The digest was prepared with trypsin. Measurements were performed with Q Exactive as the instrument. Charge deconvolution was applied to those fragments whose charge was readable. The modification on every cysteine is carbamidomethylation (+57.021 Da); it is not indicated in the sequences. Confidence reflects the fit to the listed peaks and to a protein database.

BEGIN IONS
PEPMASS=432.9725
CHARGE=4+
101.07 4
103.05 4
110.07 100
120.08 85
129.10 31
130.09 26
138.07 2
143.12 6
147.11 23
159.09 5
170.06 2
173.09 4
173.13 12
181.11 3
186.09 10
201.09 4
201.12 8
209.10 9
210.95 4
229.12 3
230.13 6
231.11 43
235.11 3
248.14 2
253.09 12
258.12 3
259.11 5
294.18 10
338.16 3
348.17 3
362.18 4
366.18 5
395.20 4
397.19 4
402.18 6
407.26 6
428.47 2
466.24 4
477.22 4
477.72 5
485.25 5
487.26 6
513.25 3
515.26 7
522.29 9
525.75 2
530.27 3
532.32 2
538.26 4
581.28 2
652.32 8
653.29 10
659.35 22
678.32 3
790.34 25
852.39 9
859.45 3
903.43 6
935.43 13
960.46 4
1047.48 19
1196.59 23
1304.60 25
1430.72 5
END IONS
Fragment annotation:
147.11	y1 +K
294.18	y2 +F
407.26	y3 +L
522.29	y4 +D
659.35	y5 +H
859.45	y7 +TV
530.27	y9^2 +AE
1196.59	y10 +H
485.25	y13^3 +SGI
129.10	y1-H2O
130.09	y1-NH3
258.12	b2-H2O
259.11	b2-NH3
402.18	b4-H2O
515.26	b5-H2O
652.32	b6-H2O
653.29	b6-NH3
362.18	b7-H2O^2
852.39	b8-H2O
477.22	b9-H2O^2
477.72	b9-NH3^2
1304.60	b12-H2O
101.07	a1
248.14	a2
428.47	prec-H2O^4
173.09	internal AE-CO
173.13	internal TV-CO
181.11	internal HA-CO
201.09	internal AE
201.12	internal TV
209.10	internal HA
229.12	internal DL
235.11	internal FS
253.09	internal HD
366.18	internal HDL
395.20	internal SGIH
110.07	immonium H
120.08	immonium F
Best match: QFSGIHAETVHDLFK (confidence 0.99)
Modified residues: none
Chemical formula: C79H117N21O23
Calculated mass: 1727.8631 Da
Precursor mass error: -1.3 ppm
Explained intensity: 73%
Cleavages seen: 9 of 14
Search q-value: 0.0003
Order not fixed by the main ion series: Q1-F2, S3-I5, A7-E8, T9-V10